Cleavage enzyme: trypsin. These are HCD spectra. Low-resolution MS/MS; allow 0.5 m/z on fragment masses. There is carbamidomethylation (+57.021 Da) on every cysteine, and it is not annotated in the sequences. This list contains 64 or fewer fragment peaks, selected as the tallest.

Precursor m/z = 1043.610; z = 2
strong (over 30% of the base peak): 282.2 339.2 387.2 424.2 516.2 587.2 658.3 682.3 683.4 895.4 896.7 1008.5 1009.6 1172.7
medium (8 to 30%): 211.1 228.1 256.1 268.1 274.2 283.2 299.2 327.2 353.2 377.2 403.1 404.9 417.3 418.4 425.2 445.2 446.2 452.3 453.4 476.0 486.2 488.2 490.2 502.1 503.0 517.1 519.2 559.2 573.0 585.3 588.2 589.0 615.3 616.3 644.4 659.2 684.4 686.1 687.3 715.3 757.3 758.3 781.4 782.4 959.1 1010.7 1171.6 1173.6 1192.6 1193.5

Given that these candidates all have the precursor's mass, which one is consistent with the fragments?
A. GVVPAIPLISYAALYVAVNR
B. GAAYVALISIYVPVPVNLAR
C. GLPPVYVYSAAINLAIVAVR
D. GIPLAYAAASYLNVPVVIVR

Chosen: D (GIPLAYAAASYLNVPVVIVR). Matching b and y ions: 3 for A, 1 for B, 2 for C and 14 for D.

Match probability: 0.99
Fragment assignments:
256.1: y2-18
268.1: b3
274.2: y2
353.2: a4
387.2: y3
424.2: a5
452.3: b5
486.2: y4
585.3: y5
587.2: a6
615.3: b6
658.3: a7
682.3: y6
757.3: b8
781.4: y7
895.4: y8
1008.5: y9
1171.6: y10